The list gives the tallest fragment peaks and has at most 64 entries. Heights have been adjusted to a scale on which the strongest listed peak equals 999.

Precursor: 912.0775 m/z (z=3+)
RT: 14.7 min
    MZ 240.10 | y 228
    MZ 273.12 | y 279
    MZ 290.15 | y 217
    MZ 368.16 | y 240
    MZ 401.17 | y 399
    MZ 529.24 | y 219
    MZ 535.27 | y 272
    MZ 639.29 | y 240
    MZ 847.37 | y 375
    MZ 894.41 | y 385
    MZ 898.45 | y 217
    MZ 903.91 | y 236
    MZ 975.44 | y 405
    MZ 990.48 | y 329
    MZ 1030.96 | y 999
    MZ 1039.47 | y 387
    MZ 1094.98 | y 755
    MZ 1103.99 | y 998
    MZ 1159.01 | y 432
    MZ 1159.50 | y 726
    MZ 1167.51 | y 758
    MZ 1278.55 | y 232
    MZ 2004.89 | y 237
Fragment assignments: 535.27 y5; 990.48 y9; 639.29 y12 2+ +ASE; 847.37 y16 2+; 975.44 y18 2+ +QQ; 1039.47 y19 2+ +Q; 1167.51 y21 2+ +QQ; 273.12 b3 +SGQ; 401.17 b4 +Q; 529.24 b5 +Q; 1030.96 y19-NH3 2+; 1094.98 y20-NH3 2+; 1159.01 y21-NH3 2+
ID: SGQQQQQQQESAEASEPSRDSETAK (confidence 90%)
Modified residues: none | Molecular formula: C106H172N36O49 | Calculated mass: 2733.2074 Da | Mass error: +1.2 ppm | Intensity explained: 61% | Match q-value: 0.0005 | Protein: Protein HEXIM1 (A0A7M7G2T5) | Residues: 354-378 | Species: Nasonia vitripennis

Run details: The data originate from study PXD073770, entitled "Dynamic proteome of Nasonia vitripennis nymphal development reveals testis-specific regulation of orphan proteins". Sample origin: Nasonia vitripennis. Peptides were produced with trypsin as the protease. Source instrument: Q Exactive HF.